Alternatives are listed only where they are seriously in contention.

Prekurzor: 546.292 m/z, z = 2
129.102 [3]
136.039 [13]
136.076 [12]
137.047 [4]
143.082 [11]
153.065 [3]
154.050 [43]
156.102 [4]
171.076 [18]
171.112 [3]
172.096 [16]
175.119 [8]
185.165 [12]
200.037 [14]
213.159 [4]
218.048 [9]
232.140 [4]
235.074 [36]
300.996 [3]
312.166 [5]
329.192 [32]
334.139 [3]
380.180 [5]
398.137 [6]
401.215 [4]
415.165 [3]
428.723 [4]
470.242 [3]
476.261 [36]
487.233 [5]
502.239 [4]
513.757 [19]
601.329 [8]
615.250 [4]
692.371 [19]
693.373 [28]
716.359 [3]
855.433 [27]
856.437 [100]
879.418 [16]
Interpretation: LVYDK[+72.0211]PER (0.40); other (0.60)
Annotation:
129.102 [3] (unassigned)
136.039 [13] (unassigned)
136.076 [12] (Y immonium)
137.047 [4] (unassigned)
143.082 [11] (unassigned)
153.065 [3] (unassigned)
154.050 [43] (unassigned)
156.102 [4] (unassigned)
171.076 [18] (unassigned)
171.112 [3] (unassigned)
172.096 [16] (unassigned)
175.119 [8] (y(1))
185.165 [12] (a(2))
200.037 [14] (unassigned)
213.159 [4] (b(2))
218.048 [9] (unassigned)
232.140 [4] (unassigned)
235.074 [36] (unassigned)
300.996 [3] (unassigned)
312.166 [5] (unassigned)
329.192 [32] (unassigned)
334.139 [3] (unassigned)
380.180 [5] (unassigned)
398.137 [6] (unassigned)
401.215 [4] (y(3))
415.165 [3] (unassigned)
428.723 [4] (unassigned)
470.242 [3] (unassigned)
476.261 [36] (unassigned)
487.233 [5] (unassigned)
502.239 [4] (unassigned)
513.757 [19] (unassigned)
601.329 [8] (y(4))
615.250 [4] (unassigned)
692.371 [19] (unassigned)
693.373 [28] (unassigned)
716.359 [3] (y(5))
855.433 [27] (unassigned)
856.437 [100] (unassigned)
879.418 [16] (y(6))

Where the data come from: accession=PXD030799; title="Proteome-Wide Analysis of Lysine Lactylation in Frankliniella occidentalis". The sample material stems from Frankliniella sp. BIOUG14947-G11. Survey of lysine lactylation across the proteome of the western flower thrips, a vector of plant viruses. Whole thrips proteins were digested and lactylated peptides were enriched with an anti-lactyllysine antibody; there are no experimental groups. Sample conditions: material: whole insect; extract: anti-lactyllysine immunoaffinity enrichment. Protein cleavage by trypsin. The measurements used Q Exactive HF as the mass spectrometer and HCD for fragmentation.